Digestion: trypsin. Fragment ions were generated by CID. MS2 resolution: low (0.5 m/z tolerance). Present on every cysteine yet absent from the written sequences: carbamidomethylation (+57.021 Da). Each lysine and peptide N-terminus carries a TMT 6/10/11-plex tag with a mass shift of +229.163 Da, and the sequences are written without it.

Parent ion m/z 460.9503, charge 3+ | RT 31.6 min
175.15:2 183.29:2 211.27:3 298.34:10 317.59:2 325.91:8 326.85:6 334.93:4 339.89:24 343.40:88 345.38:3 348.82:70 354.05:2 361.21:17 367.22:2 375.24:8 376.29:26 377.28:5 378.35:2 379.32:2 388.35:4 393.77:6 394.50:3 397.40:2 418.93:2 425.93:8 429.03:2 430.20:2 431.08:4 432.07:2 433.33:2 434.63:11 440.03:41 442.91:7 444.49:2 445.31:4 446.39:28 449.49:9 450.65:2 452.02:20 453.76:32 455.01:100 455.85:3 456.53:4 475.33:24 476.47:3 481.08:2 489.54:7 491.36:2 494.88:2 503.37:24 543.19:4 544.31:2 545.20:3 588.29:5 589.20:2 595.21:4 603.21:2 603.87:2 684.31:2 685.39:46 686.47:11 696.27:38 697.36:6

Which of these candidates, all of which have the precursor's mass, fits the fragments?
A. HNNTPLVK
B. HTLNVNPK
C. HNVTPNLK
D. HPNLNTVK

HNNTPLVK (A).

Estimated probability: 0.99
Fragment annotation: p-H2O+++ at 455.01, y4++ at 343.40, b4++ at 348.82, y4 at 685.39, b4 at 696.27, b6++ at 453.76, y1 at 376.29, b4-H2O++ at 339.89, y2 at 475.33, b7++ at 503.37, y4 isotope at 686.47, b3++ at 298.34, y5++ at 393.77, b4 isotope at 697.36, y3 at 588.29, y1 isotope at 377.28, b3 at 595.21, y2 isotope at 476.47, b1 at 367.22, y3 isotope at 589.20